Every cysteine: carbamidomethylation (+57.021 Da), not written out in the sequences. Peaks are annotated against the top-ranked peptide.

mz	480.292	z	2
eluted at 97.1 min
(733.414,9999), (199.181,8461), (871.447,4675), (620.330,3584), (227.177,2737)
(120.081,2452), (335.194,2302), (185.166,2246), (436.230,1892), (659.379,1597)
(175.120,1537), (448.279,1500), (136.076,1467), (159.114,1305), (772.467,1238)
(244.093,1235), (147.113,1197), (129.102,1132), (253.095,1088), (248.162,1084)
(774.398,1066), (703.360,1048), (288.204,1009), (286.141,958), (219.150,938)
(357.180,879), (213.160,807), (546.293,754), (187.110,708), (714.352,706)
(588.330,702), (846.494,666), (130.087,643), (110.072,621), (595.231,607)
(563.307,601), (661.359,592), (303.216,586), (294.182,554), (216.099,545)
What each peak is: 129.10 is y1-H2O+, 130.09 is y1-NH3+, 147.11 is y1+, 199.18 is a2+, 227.18 is b2+, 248.16 is y2+, 286.14 is internal-IGD, 335.19 is y3+, 448.28 is y4+, 563.31 is y5+, 620.33 is y6+, 733.41 is y7+, 846.49 is y8+
Suggested sequence: LIIGDISTK
Estimated confidence: almost certain
Molecular formula: C43H78N10O14 | Monoisotopic mass: 958.5699 Da | Explained intensity: 51% | Backbone bonds with an ion: 8 of 8 | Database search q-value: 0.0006 | Protein match: 26S proteasome non-ATPase regulatory subunit 5 (CELE_F35G12.12, Q20058) | Protein's organism: Caenorhabditis elegans | Order taken from the database: none
Further peaks fit a co-eluting peptide: VLNELPADYHLR, 3+, precursor 480.59. Ions: 175.12 is y1+, 213.16 is b2+, 288.20 is y2+, 588.33 is y4+, 703.36 is y5+, 774.40 is y6+, 871.45 is y7+

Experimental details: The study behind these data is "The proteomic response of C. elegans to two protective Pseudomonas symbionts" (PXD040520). The sample material stems from Caenorhabditis elegans. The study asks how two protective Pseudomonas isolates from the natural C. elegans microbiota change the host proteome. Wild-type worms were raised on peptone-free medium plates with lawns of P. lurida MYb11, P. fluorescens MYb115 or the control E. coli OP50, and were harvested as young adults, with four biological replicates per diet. The sample: material: whole body; genotype: wild type; treatment: Pseudomonas lurida MYb11; time: 12 h post L4 (young adult); medium: peptone-free medium plates. Digestion was done with trypsin. Tandem mass spectra were obtained on Orbitrap Fusion Lumos by means of HCD fragmentation.